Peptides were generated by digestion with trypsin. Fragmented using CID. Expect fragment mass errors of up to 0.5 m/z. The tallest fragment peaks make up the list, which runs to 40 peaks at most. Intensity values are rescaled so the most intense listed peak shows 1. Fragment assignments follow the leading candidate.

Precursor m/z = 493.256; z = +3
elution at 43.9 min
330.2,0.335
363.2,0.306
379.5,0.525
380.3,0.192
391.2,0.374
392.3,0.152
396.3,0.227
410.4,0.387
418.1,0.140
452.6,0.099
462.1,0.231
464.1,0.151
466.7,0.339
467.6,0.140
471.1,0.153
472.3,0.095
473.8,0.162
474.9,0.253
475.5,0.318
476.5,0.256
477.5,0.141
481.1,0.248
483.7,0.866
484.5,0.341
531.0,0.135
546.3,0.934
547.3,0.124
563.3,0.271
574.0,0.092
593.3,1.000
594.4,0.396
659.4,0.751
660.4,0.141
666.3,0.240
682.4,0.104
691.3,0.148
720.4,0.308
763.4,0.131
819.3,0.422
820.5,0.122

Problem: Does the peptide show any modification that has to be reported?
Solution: Nope.

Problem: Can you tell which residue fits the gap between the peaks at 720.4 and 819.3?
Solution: Gap: 98.9 | Match: valine (V) | Residue mass: 99.1

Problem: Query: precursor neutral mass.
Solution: Multiplying (m/z − 1.00728) by 3 gives a neutral mass of 1476.746 Da.

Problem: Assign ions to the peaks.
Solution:
330.2,y6^2+
410.4,b7^2+
418.1,y4
462.1,b4
466.7,b8^2+
531.0,b9^2+
546.3,y5
547.3,y5 isotope
563.3,a5
659.4,y6
660.4,y6 isotope
666.3,b12^2+
720.4,b6
819.3,b7
820.5,b7 isotope

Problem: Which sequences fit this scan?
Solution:
  AKFDEEVLQDGVK (confidence 99%)

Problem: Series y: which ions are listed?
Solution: y4, y5 and y6.

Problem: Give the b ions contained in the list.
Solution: b4, b6, b7, b8, b9 and b12.

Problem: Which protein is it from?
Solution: Iron-sulfur cluster assembly 1 homolog, mitochondrial (CGI_10014646, K1P9S4), residues 70 to 82.

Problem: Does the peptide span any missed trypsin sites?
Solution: The missed-cleavage count is 1, with no cut after K2.